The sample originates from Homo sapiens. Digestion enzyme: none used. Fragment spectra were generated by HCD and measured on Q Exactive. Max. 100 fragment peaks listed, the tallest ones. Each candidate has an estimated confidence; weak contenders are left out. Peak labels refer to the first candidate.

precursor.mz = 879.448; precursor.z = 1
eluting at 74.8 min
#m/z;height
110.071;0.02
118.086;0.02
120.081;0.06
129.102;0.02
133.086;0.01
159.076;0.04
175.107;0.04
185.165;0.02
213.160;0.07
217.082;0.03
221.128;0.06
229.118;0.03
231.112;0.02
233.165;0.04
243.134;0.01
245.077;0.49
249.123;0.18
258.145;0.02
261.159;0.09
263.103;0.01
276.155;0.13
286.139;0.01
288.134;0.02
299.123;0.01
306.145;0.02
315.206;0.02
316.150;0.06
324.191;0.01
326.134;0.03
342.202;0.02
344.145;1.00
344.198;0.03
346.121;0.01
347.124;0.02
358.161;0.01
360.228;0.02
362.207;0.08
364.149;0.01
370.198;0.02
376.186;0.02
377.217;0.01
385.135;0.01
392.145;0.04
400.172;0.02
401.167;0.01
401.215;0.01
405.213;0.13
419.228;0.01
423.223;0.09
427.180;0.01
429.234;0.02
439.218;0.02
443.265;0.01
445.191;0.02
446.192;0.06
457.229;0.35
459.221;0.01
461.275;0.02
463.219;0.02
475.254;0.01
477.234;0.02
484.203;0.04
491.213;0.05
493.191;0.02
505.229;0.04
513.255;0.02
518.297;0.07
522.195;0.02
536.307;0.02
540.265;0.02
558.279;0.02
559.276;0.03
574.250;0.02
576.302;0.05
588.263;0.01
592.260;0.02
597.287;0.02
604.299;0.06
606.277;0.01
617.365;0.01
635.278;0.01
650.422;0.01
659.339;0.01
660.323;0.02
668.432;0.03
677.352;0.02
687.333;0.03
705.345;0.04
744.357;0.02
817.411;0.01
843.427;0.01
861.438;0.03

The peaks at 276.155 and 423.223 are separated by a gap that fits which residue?
That is a gap of 147.068, so it matches phenylalanine (F) (residue mass 147.068).

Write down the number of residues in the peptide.
8 residues.

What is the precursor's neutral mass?
The calculation (m/z − 1.00728) × 1 returns 878.441 Da.

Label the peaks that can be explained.
118.086 → y1 +V
175.107 → y2 +G
276.155 → y3 +T
423.223 → y4 +F
536.307 → y5 +L
245.077 → b2 +DE
344.145 → b3 +V
457.229 → b4 +L
604.299 → b5 +F
705.345 → b6 +T
258.145 → y3-H2O
405.213 → y4-H2O
518.297 → y5-H2O
617.365 → y6-H2O
439.218 → b4-H2O
687.333 → b6-H2O
744.357 → b7-H2O
217.082 → a2
316.150 → a3
429.234 → a4
576.302 → a5
677.352 → a6
861.438 → prec-H2O
159.076 → internal-TG
185.165 → internal-VL-CO
213.160 → internal-VL
221.128 → internal-FT-CO
229.118 → internal-EV
231.112 → internal-FT-H2O
233.165 → internal-LF-CO
249.123 → internal-FT
261.159 → internal-LF
288.134 → internal-FTG-H2O
306.145 → internal-FTG
324.191 → internal-EVL-H2O
342.202 → internal-EVL
344.198 → internal-LFT-H2O
360.228 → internal-VLF
362.207 → internal-LFT
419.228 → internal-LFTG
461.275 → internal-VLFT
120.081 → immonium F

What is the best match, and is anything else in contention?
* DEVLFTGV (99%)